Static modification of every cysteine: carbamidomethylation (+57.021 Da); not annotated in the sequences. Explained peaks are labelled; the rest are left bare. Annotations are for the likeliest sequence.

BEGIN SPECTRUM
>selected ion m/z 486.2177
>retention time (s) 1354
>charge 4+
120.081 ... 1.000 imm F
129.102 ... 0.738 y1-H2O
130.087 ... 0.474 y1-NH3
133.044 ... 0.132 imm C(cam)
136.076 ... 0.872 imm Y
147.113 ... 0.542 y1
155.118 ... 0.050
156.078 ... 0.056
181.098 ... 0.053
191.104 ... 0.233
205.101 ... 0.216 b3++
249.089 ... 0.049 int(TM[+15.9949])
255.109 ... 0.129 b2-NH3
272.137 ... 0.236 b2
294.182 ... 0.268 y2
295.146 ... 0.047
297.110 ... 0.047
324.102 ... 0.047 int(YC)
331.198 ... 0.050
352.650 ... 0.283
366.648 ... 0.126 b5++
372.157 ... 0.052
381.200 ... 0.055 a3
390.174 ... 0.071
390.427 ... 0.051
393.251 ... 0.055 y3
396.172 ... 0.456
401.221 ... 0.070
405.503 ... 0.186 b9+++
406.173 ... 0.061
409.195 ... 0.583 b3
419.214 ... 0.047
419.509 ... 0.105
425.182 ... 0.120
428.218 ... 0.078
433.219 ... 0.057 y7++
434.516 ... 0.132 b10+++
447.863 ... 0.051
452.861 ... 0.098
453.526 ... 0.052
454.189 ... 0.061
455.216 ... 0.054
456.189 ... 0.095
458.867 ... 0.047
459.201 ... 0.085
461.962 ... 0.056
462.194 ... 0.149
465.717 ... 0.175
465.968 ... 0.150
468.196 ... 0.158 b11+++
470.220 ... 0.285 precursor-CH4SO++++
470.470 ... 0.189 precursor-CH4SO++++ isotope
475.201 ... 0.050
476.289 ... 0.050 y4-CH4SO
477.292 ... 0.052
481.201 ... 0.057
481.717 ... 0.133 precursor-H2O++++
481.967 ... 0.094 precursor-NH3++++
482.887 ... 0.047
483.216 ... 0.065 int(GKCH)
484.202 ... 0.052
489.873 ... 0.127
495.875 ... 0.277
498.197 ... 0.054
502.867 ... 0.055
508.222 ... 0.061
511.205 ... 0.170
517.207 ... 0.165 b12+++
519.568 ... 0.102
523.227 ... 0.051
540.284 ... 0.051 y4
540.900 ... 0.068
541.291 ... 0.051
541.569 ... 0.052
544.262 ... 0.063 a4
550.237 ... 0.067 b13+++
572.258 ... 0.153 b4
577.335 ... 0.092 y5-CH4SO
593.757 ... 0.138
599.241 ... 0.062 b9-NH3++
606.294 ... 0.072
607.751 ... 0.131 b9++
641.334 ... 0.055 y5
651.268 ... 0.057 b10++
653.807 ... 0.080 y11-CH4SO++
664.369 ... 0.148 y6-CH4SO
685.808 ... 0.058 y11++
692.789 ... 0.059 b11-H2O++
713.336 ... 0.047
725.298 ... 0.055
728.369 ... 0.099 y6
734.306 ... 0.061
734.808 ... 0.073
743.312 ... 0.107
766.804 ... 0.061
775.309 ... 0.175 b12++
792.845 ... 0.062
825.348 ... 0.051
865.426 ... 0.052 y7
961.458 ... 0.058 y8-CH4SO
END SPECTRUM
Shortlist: {"DRHYCGKCHSTM[+15.9949]VFK": 0.99}
Mods: oxidation on M12
Elemental formula: C81H124N26O24S3
Calculated mass: 1940.8444 Da
Mass error: -1.4 ppm
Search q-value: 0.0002
Precursor neutral mass: 1940.842 Da
Order taken from the database: D1-R2, G6-C8

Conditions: Sample origin: Trichoplusia ni. Sample details: strain: High Five cells; material: purified recombinant human UBR4/KCMF1/CALM1 complex with copurified insect proteins; extract: HisTrap affinity and size-exclusion purification. The peptides come from proteins digested with Asp-N. Tandem mass spectra were obtained on Orbitrap Exploris 480 by means of HCD fragmentation.